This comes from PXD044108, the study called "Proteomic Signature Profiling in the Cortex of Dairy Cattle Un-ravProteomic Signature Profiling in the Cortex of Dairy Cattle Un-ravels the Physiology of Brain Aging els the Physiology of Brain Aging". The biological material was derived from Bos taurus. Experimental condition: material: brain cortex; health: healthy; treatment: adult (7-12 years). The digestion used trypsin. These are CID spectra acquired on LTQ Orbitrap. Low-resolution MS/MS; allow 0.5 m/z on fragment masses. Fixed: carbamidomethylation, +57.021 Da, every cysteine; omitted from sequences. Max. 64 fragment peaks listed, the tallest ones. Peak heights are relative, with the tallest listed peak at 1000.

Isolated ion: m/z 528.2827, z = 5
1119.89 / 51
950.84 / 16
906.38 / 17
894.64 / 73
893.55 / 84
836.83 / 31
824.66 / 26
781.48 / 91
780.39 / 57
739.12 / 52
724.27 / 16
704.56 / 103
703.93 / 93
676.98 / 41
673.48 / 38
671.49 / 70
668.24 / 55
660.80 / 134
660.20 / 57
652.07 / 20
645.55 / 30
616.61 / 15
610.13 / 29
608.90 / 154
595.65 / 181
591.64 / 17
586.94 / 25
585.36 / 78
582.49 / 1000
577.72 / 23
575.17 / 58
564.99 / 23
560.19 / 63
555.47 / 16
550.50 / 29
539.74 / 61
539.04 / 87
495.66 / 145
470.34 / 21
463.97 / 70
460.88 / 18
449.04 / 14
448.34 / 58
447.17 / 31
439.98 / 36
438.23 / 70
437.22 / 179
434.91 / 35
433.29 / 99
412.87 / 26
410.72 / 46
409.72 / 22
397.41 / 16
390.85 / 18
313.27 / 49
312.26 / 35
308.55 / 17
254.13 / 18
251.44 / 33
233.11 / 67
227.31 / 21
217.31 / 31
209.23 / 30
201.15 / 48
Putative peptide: AVEHLDDLPGALSELSDLHAHKLR[+0.9840] - weak or AVEHLDDLPGALSELSDLHAHKLR isolated at M+1 - very weak
Measured neutral mass: 2636.377 Da
Labelled peaks under the best match:
m/z 437.22: b4
m/z 438.23: b4 iso1
m/z 495.66: b9++ or y8++
m/z 582.49: y16+++
m/z 660.80: y11++
m/z 703.93: y12++
m/z 780.39: b7
m/z 893.55: b8